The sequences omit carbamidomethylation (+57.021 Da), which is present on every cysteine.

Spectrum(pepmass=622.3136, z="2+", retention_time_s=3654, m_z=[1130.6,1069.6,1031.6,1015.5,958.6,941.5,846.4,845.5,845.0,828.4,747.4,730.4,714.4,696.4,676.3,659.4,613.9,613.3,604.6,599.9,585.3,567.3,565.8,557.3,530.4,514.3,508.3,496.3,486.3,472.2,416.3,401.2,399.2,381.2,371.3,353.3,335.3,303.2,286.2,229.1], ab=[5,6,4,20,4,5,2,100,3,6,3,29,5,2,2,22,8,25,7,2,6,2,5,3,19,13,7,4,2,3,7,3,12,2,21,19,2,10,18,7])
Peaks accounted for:
| m/z | ion |
|---|---|
| 303.2 | y2 +QR |
| 416.3 | y3 +L |
| 530.4 | y4 +N |
| 659.4 | y5 +E |
| 730.4 | y6 +A |
| 845.5 | y7 +D |
| 958.6 | y8 +I |
| 1015.5 | y9 +G |
| 508.3 | y9^2+ |
| 1130.6 | y10 +D |
| 565.8 | y10^2+ |
| 229.1 | b2 +ID |
| 286.2 | b3 +G |
| 399.2 | b4 +I |
| 514.3 | b5 +D |
| 585.3 | b6 +A |
| 714.4 | b7 +E |
| 1069.6 | b10 +NLQ |
| 381.2 | b4-18 |
| 496.3 | b5-18 |
| 567.3 | b6-18 |
| 696.4 | b7-18 |
| 371.3 | a4 |
| 486.3 | a5 |
| 613.3 | prec-18^2+ |
| 846.4 | y7 iso1 |
Peptide: IDGIDAENLQR
Match confidence: 99%
Modified residues: none
Molecular formula: C51H86N16O20
Monoisotopic mass: 1242.6204 Da
Precursor error: -6.3 ppm
Matched intensity: 84%
Backbone bonds with an ion: 10 of 10
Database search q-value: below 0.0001
Source protein: Mitochondrial-processing peptidase subunit beta (AB1Y20_022992, A0AB34JEX8)
Residues: 414-424
Stretches of unproven order: none

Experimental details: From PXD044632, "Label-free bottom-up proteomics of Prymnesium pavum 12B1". Source species: Prymnesium parvum. Bottom-up label-free proteomics of the haptophyte alga Prymnesium parvum strain 12B1, aimed at finding tryptic peptides that confirm expression of the putative giant PKZILLA polyketide synthase proteins. One cell pellet was digested and injected three times as technical replicates. Sample details: strain: 12B1; material: lyophilized cell pellet; extract: tryptic peptides (urea/SDS lysate). Protease used: trypsin. Setup: Orbitrap Fusion, CID. Fragment m/z values are accurate only to about 0.5.